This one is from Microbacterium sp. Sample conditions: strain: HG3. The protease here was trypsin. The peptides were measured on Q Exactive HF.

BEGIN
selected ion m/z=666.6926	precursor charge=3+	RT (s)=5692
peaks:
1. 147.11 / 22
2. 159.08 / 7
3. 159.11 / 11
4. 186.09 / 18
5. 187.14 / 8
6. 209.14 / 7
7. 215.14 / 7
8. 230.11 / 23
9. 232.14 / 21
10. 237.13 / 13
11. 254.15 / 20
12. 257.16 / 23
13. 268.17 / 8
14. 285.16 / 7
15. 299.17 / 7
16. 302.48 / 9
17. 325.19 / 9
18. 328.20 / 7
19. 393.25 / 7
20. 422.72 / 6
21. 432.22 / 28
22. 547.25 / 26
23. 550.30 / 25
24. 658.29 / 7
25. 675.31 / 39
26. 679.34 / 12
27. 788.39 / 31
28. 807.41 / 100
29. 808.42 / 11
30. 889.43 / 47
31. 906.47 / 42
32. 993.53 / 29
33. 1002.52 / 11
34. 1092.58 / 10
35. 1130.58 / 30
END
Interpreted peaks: 232.14: y2, 432.22: y4, 547.25: y5, 675.31: y6, 788.39: y7, 889.43: y8, 1002.52: y9, 1130.58: y11, 186.09: b3, 285.16: b4, 658.29: y6-17, 257.16: a4, 230.11: internal-TGA, 299.17: internal-AGVA
Sequence: GAGVAAVTGALGALTLQDAEGR
Confidence: strong
Runners-up: n/a
Modified residues: none; Calculated monoisotopic mass: 1997.0542 Da; Mass error: +0.9 ppm; Intensity explained: 46%; Cleavages seen: 10 of 21; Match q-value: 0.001; Measured neutral mass: 1997.056 Da; Stretches of unproven order: G1-G3, A5-L11, G12-A13, A19-E20, G21-R22
Another precursor seems to contribute: HVELAEQVVSVGEEVFVK, 3+, precursor 666.69. Ions: 147.11: y1, 237.13: b2, 393.25: y3, 550.30: b5, 679.34: b6, 906.47: b8, 993.53: y9